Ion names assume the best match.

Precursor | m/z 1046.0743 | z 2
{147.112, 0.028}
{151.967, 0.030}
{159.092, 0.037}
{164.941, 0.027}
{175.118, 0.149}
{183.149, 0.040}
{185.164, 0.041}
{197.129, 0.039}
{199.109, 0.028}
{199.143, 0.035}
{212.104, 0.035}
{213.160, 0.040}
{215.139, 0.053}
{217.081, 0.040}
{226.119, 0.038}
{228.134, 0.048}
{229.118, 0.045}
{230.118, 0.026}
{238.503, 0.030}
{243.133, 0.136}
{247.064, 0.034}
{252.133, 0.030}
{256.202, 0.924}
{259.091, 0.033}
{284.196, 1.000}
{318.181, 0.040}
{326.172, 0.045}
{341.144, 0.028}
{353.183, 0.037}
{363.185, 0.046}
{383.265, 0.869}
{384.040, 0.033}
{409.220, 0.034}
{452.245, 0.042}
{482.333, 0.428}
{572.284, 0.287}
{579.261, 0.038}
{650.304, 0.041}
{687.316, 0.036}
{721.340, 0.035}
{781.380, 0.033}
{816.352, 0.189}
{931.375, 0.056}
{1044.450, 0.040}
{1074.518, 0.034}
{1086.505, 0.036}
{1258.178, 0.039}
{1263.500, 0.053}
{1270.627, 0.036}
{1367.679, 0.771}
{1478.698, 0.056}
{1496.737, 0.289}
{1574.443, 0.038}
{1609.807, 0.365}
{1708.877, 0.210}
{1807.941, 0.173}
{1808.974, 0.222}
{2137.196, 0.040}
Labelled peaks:
175.118 y1 +R
409.220 y3 +YA
572.284 y4 +Y
687.316 y5 +D
816.352 y6 +E
931.375 y7 +D
1044.450 y8 +I
1270.627 y10 +LL
1367.679 y11 +P
1496.737 y12 +E
1609.807 y13 +I
1708.877 y14 +V
1807.941 y15 +V
284.196 b2 +[+57.0215]-IL
383.265 b3 +V
482.333 b4 +V
1478.698 y12-H2O
256.202 a2
185.164 int(LV-CO)
199.143 int(VV)
213.160 int(LV)
215.139 int(IE-CO)
229.118 int(ID)
243.133 int(IE)
Likeliest peptide: [+57.0215]-ILVVIEPLLIDEDYYAR
P(correct): 0.70
Alternatives: none found
Observed mass: 2090.134 Da

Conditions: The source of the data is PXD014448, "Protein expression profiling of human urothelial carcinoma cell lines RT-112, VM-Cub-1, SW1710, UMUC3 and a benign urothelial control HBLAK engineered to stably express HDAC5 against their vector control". In terms of species, the sample is from Homo sapiens. Recorded for this sample: strain: RT-112; material: cultured cells; genotype: HDAC5 overexpression (lentiviral); health: urothelial carcinoma; medium: DMEM GlutaMAX with 10% fetal calf serum. The digesting enzyme was trypsin. The instrument in this experiment was Q Exactive; ions were fragmented by HCD.